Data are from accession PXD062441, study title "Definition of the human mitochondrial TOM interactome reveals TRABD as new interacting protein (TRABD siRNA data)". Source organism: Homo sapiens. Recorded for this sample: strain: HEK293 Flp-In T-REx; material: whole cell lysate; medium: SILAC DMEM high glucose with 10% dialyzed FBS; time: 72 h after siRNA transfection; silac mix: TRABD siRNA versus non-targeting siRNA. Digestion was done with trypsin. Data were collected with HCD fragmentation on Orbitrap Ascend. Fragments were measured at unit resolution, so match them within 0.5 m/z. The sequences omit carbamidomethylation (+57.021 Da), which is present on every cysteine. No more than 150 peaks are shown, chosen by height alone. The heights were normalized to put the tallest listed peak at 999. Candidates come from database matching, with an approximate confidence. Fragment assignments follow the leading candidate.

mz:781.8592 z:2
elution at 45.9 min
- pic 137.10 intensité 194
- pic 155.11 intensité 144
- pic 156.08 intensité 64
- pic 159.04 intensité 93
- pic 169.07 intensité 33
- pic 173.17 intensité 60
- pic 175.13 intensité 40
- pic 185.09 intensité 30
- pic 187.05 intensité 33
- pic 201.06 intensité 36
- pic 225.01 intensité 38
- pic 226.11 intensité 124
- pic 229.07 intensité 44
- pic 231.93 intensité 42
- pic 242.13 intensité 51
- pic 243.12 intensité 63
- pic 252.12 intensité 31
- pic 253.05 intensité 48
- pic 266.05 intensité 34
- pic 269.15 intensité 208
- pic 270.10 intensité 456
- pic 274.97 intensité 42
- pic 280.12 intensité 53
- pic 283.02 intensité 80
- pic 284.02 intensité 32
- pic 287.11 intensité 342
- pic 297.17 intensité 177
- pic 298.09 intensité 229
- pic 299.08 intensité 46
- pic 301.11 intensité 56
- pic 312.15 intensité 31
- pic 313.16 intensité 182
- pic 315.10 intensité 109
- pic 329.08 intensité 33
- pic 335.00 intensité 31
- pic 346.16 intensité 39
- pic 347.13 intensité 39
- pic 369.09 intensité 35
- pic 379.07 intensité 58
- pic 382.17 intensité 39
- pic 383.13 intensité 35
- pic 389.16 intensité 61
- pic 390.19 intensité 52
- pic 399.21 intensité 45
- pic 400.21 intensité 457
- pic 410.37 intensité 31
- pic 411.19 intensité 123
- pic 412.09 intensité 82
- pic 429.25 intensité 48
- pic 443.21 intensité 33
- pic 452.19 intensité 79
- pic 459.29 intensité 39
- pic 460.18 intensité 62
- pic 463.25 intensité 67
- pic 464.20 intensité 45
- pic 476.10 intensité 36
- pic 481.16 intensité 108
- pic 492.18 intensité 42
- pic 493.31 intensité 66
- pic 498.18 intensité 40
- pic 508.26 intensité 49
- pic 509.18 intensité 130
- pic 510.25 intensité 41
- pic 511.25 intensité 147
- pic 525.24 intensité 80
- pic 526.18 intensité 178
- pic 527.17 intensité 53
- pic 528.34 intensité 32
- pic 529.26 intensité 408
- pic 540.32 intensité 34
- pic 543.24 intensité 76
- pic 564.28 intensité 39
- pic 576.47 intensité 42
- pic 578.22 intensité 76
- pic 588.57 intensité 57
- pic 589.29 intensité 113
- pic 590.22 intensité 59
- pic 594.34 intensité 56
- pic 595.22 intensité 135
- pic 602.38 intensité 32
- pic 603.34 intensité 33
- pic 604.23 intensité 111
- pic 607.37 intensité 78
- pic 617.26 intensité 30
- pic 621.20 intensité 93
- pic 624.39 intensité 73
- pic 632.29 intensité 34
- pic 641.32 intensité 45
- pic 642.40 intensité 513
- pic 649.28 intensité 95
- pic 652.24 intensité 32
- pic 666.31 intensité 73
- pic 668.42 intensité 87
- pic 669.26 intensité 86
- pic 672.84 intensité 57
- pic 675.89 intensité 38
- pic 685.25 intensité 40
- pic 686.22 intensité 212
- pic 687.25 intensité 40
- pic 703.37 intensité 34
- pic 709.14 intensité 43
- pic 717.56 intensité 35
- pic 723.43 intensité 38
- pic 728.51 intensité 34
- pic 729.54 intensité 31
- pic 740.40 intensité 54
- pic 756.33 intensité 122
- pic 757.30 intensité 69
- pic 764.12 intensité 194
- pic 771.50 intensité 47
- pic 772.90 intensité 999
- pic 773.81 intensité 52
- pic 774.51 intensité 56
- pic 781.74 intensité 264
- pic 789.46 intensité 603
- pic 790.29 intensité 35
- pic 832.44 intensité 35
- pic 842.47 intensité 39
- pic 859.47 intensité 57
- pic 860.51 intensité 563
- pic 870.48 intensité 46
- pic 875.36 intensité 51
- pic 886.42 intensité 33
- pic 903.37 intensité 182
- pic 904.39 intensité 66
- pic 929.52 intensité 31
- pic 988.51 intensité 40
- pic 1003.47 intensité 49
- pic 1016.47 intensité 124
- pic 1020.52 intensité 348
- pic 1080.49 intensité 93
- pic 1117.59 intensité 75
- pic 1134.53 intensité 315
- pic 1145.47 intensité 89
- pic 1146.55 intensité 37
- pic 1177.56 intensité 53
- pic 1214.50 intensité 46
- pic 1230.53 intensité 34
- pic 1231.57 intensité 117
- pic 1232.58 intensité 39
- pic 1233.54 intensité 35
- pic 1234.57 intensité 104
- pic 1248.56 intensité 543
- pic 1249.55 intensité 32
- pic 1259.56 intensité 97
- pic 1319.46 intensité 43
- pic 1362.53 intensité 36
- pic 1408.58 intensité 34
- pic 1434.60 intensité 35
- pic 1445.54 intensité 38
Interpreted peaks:
| m/z | ion |
|---|---|
| 772.90 | p-18(2+) |
| 789.46 | y7 |
| 860.51 | y8 |
| 1248.56 | y11 |
| 642.40 | y6 |
| 400.21 | y4 |
| 529.26 | y5 |
| 1020.52 | y9 |
| 287.11 | a2 |
| 1134.53 | y10 |
| 298.09 | b2-17 |
| 686.22 | b5-17 |
| 137.10 | y1-18 |
| 313.16 | y3 |
| 903.37 | b7-18 |
| 526.18 | b4-17 |
| 297.17 | b2-18 |
| 155.11 | y1 |
| 226.11 | y2 |
| 1016.47 | b8-18 |
| 411.19 | b3-18 |
| 756.33 | b6-18 |
| 1231.57 | y11-17 |
| 315.10 | b2 |
| 159.04 | immonium W |
| 1145.47 | b9-18 |
| 525.24 | b4-18 |
| 543.24 | b4 |
| 624.39 | y6-18 |
| 527.17 | b4-17 M+1 |
| 1003.47 | y9-17 |
| 429.25 | b3 |
| 771.50 | y7-18 |
| 1319.46 | b11-18 |
| 685.25 | b5-18 |
| 687.25 | b5-17 M+1 |
| 382.17 | y4-18 |
| 842.47 | y8-18 |
| 790.29 | y7 M+1 |
| 1434.60 | y12 |
| 1230.53 | y11-18 |
| 703.37 | b5 |
| 1408.58 | b12 |
| 1249.55 | y11 M+1 |
Top hit: QWNNCAFLESSAK[+8.0142], 0.99
Modifications: a heavy SILAC label on K13
Molecular formula: C61[13C]6H99N17[15N]2O22S
Monoisotopic mass: 1561.7075 Da
Intensity explained: 56%
Bond coverage: 12 of 12
Order taken from the database: none